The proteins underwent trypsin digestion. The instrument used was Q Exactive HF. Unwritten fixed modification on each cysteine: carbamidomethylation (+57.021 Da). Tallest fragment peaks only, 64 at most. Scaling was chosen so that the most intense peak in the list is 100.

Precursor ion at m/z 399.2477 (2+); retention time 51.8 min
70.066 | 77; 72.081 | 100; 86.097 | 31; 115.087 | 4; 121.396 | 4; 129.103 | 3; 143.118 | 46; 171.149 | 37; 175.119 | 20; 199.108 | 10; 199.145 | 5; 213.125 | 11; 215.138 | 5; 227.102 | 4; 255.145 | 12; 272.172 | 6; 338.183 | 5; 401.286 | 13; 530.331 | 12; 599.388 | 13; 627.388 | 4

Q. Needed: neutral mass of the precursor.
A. The calculation (m/z − 1.00728) × 2 returns 796.481 Da.

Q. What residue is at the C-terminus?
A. That is arginine (R).

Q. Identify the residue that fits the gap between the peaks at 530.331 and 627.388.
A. Gap: 97.057 | Match: proline (P) | Residue mass: 97.053

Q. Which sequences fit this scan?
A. AVPELLR (prob. 95%)

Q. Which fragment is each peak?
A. imm. P 70.07, imm. V 72.08, imm. L/I 86.10, a2 143.12, y1 175.12, int PE-CO 199.11, int PE 227.10, y3 401.29, y4 530.33, y5 627.39

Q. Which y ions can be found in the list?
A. y1, y3, y4 and y5.

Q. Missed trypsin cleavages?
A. The peptide contains none.

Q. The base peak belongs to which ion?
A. m/z 72.081 is assigned as imm. V, that is, the immonium ion of valine.

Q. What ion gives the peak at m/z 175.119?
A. Identity of m/z 175.119: y1 - the last residue (R), charge 1+.